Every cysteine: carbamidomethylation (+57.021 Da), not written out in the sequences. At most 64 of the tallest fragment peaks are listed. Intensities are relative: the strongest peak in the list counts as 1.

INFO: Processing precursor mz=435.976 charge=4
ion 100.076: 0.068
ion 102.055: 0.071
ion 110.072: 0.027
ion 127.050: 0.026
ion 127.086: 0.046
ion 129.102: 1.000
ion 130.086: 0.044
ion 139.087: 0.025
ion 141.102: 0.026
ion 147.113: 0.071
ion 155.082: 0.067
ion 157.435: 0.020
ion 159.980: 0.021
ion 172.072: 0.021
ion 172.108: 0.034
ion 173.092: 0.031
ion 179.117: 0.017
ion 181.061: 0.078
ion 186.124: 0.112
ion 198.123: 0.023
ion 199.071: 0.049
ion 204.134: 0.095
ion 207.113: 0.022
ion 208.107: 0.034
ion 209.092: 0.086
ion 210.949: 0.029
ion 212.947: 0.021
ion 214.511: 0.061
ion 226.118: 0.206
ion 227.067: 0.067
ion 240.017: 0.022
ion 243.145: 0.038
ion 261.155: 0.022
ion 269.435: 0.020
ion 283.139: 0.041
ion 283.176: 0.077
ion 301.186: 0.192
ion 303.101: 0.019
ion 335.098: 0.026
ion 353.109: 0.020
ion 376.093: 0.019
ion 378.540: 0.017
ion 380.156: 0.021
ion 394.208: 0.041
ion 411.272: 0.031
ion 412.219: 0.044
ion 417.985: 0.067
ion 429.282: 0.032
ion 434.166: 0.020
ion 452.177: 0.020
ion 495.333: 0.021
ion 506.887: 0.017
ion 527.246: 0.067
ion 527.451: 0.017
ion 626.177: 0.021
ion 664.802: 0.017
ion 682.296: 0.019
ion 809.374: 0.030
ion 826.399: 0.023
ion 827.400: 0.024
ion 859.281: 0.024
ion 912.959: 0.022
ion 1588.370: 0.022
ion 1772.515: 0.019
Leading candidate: no reliable match
Neutral mass: 1739.875 Da

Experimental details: Sample source (organism): Mus musculus. Sample details: strain: Fh1-/- clone 1 cell line; material: cells; genotype: Fh1 knockout; time: 48 hours culture; extract: RIME immunoprecipitation, on-bead tryptic digest. The enzyme used for digestion was trypsin. Fragmentation by HCD; spectra measured on Q Exactive HF.